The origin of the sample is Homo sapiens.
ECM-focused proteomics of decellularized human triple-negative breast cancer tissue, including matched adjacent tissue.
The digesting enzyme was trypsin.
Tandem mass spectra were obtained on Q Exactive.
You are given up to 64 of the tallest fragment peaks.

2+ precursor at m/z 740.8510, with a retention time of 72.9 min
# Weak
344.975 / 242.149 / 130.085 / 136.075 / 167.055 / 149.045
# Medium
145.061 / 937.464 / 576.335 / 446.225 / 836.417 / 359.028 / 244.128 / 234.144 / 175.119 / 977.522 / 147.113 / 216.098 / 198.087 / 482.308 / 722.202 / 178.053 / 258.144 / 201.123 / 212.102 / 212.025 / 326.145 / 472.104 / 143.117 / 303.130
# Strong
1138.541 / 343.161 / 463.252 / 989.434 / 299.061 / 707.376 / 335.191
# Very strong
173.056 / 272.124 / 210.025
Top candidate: (carb)-EVASNTEMIQTSK (highly likely)
Calculated monoisotopic mass: 1479.6875 Da; Precursor error: -0.1 ppm; Intensity explained: 69%; Bond coverage: 11 of 12; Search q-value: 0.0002; Species: Homo sapiens; Residues the ladder does not order: S4-N5
Identified fragments:
b1: 173.056
b2: 272.124
y10: 1138.541
b3: 343.161
y4: 463.252
y6: 707.376
y3: 335.191
a1: 145.061
y8: 937.464
y5: 576.335
y4-NH3: 446.225
y7: 836.417
a2: 244.128
y2: 234.144
y1: 147.113
internal NT: 216.098
internal NT-H2O: 198.087
internal VAS: 258.144
internal SNT: 303.130
internal IQ: 242.149
y1-NH3: 130.085